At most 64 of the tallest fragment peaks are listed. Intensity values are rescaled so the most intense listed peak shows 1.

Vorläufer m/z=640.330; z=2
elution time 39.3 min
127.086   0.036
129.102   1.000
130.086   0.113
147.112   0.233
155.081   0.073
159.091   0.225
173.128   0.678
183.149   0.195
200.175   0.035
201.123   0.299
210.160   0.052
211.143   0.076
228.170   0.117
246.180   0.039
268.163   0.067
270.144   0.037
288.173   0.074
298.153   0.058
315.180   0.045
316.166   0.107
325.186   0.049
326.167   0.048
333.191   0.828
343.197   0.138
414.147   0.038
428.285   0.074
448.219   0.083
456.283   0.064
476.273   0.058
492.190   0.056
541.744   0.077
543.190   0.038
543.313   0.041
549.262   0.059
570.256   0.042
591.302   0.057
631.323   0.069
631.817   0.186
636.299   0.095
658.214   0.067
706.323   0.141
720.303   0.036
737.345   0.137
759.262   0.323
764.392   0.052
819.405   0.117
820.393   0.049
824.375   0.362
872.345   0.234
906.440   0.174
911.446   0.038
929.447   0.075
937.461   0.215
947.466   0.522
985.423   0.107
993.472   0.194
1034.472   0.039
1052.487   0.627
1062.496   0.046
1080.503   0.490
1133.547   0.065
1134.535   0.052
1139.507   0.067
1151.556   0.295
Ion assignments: {"147.112": "y1+", "333.191": "y2+", "448.219": "y3+", "549.262": "y4+", "636.299": "y5+", "737.345": "y6+", "824.375": "y7+", "937.461": "y8+", "1052.487": "y9+", "1151.556": "y10+", "228.170": "b2+", "343.197": "b3+", "456.283": "b4+", "543.313": "b5+", "947.466": "b9+", "1133.547": "b10+", "129.102": "y1-H2O+", "130.086": "y1-NH3+", "315.180": "y2-H2O+", "316.166": "y2-NH3+", "1034.472": "y9-H2O+", "1134.535": "y10-NH3+", "210.160": "b2-H2O+", "211.143": "b2-NH3+", "325.186": "b3-H2O+", "326.167": "b3-NH3+", "929.447": "b9-H2O+", "200.175": "a2+", "428.285": "a4+", "631.323": "prec-H2O++", "631.817": "prec-NH3++", "173.128": "int. LS-CO", "201.123": "int. LS", "159.091": "imm. W"}
Match: KVDLSTSTDWK
Conf.: firm, 99%
Elemental formula: C56H90N14O20
Theoretical neutral mass: 1278.6456 Da
Backbone bonds with an ion: 10 of 10
Protein match: ADP-ribose glycohydrolase MACROD1 (MACROD1, Q9BQ69)
Species: Homo sapiens
Order taken from the database: none

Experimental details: organism=Homo sapiens. Fragmentation = HCD.